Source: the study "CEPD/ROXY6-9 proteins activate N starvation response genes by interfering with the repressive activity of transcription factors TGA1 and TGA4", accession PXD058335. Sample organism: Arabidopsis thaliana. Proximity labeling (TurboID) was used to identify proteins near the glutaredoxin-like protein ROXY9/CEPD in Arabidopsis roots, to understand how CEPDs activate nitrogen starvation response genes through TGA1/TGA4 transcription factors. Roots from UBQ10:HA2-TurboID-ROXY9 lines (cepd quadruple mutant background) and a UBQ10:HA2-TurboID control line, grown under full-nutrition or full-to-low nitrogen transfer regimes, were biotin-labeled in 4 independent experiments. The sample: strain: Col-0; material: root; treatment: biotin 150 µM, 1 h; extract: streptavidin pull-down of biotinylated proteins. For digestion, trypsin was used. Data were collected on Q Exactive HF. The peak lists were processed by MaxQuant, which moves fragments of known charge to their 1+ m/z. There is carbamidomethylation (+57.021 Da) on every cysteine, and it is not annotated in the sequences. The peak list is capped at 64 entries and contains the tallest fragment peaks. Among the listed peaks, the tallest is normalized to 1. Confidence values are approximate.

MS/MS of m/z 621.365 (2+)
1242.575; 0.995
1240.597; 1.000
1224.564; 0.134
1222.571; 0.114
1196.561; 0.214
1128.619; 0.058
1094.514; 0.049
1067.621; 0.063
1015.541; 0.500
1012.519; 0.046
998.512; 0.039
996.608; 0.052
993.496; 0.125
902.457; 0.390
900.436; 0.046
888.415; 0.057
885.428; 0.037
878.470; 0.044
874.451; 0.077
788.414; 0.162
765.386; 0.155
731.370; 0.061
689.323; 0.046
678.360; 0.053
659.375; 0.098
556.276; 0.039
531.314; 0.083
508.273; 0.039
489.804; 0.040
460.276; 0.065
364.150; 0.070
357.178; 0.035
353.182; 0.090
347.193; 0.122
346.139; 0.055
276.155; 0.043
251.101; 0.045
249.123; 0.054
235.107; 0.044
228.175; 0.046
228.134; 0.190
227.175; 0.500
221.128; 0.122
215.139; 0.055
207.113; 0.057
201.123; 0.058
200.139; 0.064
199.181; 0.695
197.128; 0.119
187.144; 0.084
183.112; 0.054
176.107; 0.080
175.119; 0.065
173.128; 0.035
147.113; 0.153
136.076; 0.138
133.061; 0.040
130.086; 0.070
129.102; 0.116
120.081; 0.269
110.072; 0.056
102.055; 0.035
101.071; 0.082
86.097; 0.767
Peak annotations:
m/z 86.097: imm(L/I)
m/z 199.181: a2
m/z 1015.541: y9
m/z 227.175: b2
m/z 902.457: y8
m/z 228.134: internal LN
m/z 788.414: y7
m/z 147.113: y1
m/z 347.193: y3
m/z 129.102: y1-H2O
m/z 659.375: y6
m/z 531.314: y5
m/z 101.071: imm(Q)
m/z 130.086: y1-NH3
m/z 460.276: y4
m/z 200.139: internal LN-CO
m/z 1128.619: y10
m/z 276.155: y2
m/z 508.273: y9++
m/z 998.512: y9-NH3
m/z 885.428: y8-NH3
m/z 102.055: imm(E)
m/z 357.178: internal LNE
Putative peptide: LLLNEQALAEK (prob. 0.90)
Modified residues: none | Backbone bonds with an ion: 10 of 10 | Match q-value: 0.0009